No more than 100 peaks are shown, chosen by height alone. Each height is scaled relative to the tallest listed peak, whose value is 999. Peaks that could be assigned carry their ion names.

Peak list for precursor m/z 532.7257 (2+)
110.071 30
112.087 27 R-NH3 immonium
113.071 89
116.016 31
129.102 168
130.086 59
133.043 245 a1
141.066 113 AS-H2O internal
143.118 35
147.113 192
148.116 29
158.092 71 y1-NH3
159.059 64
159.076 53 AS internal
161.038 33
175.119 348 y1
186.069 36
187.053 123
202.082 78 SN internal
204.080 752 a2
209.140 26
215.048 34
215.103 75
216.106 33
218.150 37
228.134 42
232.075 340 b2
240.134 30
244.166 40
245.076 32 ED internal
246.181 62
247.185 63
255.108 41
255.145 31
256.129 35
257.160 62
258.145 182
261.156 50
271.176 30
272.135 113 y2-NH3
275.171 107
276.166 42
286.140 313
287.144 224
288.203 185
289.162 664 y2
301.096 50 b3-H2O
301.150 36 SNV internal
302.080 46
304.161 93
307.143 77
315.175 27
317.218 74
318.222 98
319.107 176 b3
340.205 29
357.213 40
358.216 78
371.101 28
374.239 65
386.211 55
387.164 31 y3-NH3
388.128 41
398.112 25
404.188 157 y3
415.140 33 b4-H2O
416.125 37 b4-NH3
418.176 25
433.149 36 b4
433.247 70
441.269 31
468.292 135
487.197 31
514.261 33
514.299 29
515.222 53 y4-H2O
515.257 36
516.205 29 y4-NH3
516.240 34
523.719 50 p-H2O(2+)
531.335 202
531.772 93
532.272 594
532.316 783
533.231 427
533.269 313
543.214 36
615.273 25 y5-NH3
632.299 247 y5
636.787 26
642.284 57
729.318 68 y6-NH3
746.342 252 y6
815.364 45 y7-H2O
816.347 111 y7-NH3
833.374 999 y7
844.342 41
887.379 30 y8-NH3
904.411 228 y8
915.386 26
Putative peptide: C[+57.0215]ASNVEDNR, firm, 99%
Modifications: carbamidomethylation on C1; Chemical formula: C39H65N15O18S; Monoisotopic mass: 1063.4353 Da; Bonds covered: 7 of 8; Residues the ladder does not order: V5-E6

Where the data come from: The sample under study is from Homo sapiens. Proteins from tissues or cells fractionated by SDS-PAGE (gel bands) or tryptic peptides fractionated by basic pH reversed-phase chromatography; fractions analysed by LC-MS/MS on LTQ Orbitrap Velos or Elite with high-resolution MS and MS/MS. Conditions of this sample: clinical group: histologically normal; time: adult; material: ovary; extract: SDS-PAGE gel protein fractionation; method: gel fractionation, LTQ Orbitrap Elite; fraction: 07. Proteolytic enzyme: trypsin. Note that fragmentation was by HCD.